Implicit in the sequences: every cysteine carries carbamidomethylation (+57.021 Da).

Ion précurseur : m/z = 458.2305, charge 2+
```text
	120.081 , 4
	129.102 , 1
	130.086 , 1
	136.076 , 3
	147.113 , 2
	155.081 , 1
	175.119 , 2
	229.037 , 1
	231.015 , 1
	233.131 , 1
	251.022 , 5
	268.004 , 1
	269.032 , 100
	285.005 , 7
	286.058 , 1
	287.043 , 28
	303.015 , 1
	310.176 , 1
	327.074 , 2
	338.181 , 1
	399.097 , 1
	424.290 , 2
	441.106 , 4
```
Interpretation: GTYGQVYK [55%]
Neutral mass: 914.446 Da
Fragment assignments:
| m/z | ion |
|---|---|
| 136.076 | imm(Y) |
| 147.113 | y1 |
| 130.086 | y1-17 |
| 129.102 | y1-18 |
| 310.176 | y2 |

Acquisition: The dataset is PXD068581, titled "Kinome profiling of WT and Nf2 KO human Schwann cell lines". Source organism: Homo sapiens. Recorded for this sample: strain: hTERT ipn02.3 2lambda Schwann cell line; material: cultured Schwann cells; genotype: NF2 knockout; clone: NF2 knockout clone 3; medium: DMEM with 10% fetal bovine serum; extract: multiplexed kinase inhibitor bead (MIB) enrichment. Digestion of the proteins employed trypsin. Setup: Q Exactive HF, HCD.